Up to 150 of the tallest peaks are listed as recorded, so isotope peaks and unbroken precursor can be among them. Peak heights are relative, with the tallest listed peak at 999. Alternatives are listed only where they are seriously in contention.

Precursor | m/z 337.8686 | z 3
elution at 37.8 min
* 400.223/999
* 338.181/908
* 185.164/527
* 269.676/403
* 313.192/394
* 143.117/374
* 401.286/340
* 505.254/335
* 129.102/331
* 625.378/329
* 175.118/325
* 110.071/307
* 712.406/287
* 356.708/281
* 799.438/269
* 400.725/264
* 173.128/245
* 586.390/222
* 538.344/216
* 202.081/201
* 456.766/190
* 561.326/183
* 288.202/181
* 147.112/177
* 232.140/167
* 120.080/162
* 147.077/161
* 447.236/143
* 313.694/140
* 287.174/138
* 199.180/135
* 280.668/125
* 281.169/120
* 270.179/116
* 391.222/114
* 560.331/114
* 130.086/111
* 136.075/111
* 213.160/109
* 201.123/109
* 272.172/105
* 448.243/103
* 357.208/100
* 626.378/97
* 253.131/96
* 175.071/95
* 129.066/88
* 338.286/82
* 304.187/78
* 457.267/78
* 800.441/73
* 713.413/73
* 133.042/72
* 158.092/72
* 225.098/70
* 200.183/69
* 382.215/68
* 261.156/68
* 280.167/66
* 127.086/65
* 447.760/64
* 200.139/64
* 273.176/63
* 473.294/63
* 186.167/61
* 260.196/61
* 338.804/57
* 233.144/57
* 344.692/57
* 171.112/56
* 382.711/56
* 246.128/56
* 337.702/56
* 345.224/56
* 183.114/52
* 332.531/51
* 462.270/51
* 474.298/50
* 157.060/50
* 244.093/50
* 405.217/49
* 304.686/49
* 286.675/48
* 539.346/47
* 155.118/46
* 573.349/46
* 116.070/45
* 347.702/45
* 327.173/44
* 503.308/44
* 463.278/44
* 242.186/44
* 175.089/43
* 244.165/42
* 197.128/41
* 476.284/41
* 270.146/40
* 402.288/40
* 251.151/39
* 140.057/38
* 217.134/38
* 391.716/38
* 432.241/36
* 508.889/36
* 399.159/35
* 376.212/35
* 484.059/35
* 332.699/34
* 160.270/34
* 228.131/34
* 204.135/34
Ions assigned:
imm H	110.071
SS-CO internal	147.077
SS-H2O internal	157.060
y1-NH3	158.092
LS-CO internal	173.128
SS internal	175.071
y1	175.118
LS-H2O internal	183.114
a2	185.164
a2 isotope	186.167
LS internal	201.123
b2	213.160
SH internal	225.098
HL internal	251.151
y4++	269.676
y4++ isotope	270.179
y2	288.202
y5-H2O++	304.187
y5-H2O++ isotope	304.686
y5++	313.192
y5++ isotope	313.694
SHL internal	338.181
y6-H2O++	347.702
y6++	356.708
y6++ isotope	357.208
y7-H2O++	391.222
SSSH internal	399.159
y7++	400.223
y7++ isotope	400.725
y3	401.286
y3 isotope	402.288
y8-H2O++	447.760
y8++	456.766
y8++ isotope	457.267
y4	538.344
y4 isotope	539.346
y5	625.378
y5 isotope	626.378
y6	712.406
y6 isotope	713.413
y7	799.438
y7 isotope	800.441
Candidate peptides:
1. VLSSSHLLR [0.99]
Theoretical neutral mass: 1010.5873 Da | Matched intensity: 59% | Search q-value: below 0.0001 | Neutral mass: 1010.584 Da

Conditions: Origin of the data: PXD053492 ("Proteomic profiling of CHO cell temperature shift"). Species of origin: Cricetulus griseus. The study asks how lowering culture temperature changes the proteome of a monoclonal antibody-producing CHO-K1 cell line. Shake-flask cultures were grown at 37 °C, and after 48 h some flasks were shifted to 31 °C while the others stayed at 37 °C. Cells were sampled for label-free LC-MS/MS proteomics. Experimental condition: strain: CHO-K1 (monoclonal antibody producing); material: cells; medium: SFM-II; treatment: temperature shift to 31 °C. Proteolysis: trypsin. The measurements used Orbitrap Eclipse as the mass spectrometer and HCD for fragmentation.